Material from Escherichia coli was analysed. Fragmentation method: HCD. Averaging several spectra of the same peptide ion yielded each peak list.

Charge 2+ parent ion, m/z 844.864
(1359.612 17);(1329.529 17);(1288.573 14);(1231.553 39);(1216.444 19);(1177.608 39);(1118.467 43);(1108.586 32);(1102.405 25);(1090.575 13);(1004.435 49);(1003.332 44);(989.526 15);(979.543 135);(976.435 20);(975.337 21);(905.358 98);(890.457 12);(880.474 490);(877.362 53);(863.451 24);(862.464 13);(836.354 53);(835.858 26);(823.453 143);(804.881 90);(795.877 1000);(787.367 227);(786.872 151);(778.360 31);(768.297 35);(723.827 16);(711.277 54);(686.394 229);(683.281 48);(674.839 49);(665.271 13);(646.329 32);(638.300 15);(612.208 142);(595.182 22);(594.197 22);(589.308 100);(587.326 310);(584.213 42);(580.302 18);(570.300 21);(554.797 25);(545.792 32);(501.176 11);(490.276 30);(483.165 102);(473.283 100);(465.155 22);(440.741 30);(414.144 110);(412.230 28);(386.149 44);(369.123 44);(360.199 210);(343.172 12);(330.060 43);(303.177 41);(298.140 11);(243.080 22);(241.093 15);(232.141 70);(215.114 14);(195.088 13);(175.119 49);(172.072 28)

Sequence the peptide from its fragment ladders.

Converting the precursor at m/z 844.864 (2+) to neutral mass gives 1687.713 Da.

y series read C-terminus first; origin at water plus a proton (19.018):
y1 175.119: +156.101 = R
y2 232.141: +57.022 = G
y3 303.177: +71.036 = A
y4 360.199: +57.022 = G
y5 473.283: +113.084 = L/I
y6 587.326: +114.043 = N
y7 686.394: +99.068 = V
y8 823.453: +137.059 = H
y9 880.474: +57.021 = G
y10 979.543: +99.069 = V
y11 1108.586: +129.043 = E
Intact peptide (MH+) less the final y ion: 580.13 = residues left unassigned

b ladder from the N-terminus, baseline proton = 1.007:
b ion 243.080: +242.073 = residues left unassigned
b ion 414.144: +171.064 = possibly G + N
b ion 1003.332: +589.188 = residues left unassigned
b ion 1102.405: +99.073 = V
b ion 1216.444: +114.039 = N
b ion 1329.529: +113.085 = L/I

From b 414.144, y 1108.586 and the neutral mass: 167.00 = S(+79.97)

From these steps alone: {242.073}{171.064}S[+79.9663]EVGHVNLGAGR. Each L may be isoleucine.

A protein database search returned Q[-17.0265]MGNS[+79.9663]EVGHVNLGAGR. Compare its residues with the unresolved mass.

242.073 Da is Q[-17.0265]M, whose residues add up to 242.073.
171.064 Da is GN, whose residues add up to 171.064.
Peptide mass: 1687.714 Da (calculated).

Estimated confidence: secure, 99%
Assignments: 795.877 prec-H3PO4²⁺ | 880.474 y9 | 587.326 y6 | 686.394 y7 | 360.199 y4 | 823.453 y8 | 612.208 b6-H3PO4 | 979.543 y10 | 414.144 b4 | 483.165 b5-H3PO4 | 589.308 y12-H3PO4²⁺ | 473.283 y5 | 905.358 b9-H3PO4 | 232.141 y2 | 711.277 b7-H3PO4 | 836.354 prec-NH3²⁺ | 1004.435 b10-H3PO4 | 674.839 y14-H3PO4²⁺ | 175.119 y1 | 386.149 a4 | 1003.332 b9 | 1118.467 b11-H3PO4 | 303.177 y3 | 1177.608 y12-H3PO4 | 1231.553 b12-H3PO4 | 768.297 b8-H3PO4 | 646.329 y13-H3PO4²⁺ | 545.792 y11-H2O²⁺ | 1108.586 y11 | 440.741 y9²⁺ | 490.276 y10²⁺ | 172.072 internal-GN | 412.230 y8²⁺ | 835.858 prec-H2O²⁺ | 554.797 y11²⁺ | 1102.405 b10 | 863.451 y9-NH3 | 243.080 b2 | 570.300 y6-NH3 | 975.337 a9 | 1216.444 b11 | 1329.529 b12 | 1359.612 b14-H3PO4 | 723.827 y14²⁺ | 638.300 y12²⁺ | 1288.573 b13-H3PO4 | 215.114 y2-NH3 | 195.088 internal-GH | 665.271 b12²⁺ | 1090.575 y11-H2O | 343.172 y4-NH3